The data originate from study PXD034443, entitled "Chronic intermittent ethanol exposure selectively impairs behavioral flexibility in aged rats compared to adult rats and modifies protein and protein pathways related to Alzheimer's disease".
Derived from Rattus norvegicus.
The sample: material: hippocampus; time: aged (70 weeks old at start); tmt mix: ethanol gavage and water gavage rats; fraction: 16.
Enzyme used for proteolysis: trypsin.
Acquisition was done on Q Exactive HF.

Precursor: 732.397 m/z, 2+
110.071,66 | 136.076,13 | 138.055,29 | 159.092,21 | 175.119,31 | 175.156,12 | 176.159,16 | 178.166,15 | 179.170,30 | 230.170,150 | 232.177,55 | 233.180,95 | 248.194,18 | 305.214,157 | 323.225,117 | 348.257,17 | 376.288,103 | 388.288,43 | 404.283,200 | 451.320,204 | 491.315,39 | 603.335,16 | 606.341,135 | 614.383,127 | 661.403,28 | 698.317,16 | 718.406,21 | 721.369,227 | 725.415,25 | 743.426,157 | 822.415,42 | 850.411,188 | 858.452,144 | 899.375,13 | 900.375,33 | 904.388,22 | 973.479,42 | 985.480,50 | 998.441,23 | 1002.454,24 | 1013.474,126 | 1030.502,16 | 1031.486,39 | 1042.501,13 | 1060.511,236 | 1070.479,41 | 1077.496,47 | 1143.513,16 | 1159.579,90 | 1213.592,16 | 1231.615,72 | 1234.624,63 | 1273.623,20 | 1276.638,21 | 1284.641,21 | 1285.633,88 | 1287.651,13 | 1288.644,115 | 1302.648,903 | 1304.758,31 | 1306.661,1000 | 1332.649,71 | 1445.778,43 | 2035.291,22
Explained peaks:
451.320 → y1 +K(tmtpro)
614.383 → y2 +Y
743.426 → y3 +E
858.452 → y4 +D
973.479 → y5 +D
1060.511 → y6 +S
404.283 → b1 +(tmtpro)-V
491.315 → b2 +S
606.341 → b3 +D
721.369 → b4 +D
850.411 → b5 +E
1013.474 → b6 +Y
725.415 → y3-18
1042.501 → y6-18
376.288 → a1
822.415 → a5
985.480 → a6
136.076 → Y immonium
305.214 → cleaved tag
Peptide: (tmtpro)-VSDDEYK(tmtpro), probability 0.99
Molecular formula: C52[13C]14H104N10[15N]4O22
Calculated mass: 1462.7801 Da
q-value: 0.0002
Organism: Rattus norvegicus
Precursor neutral mass: 1462.779 Da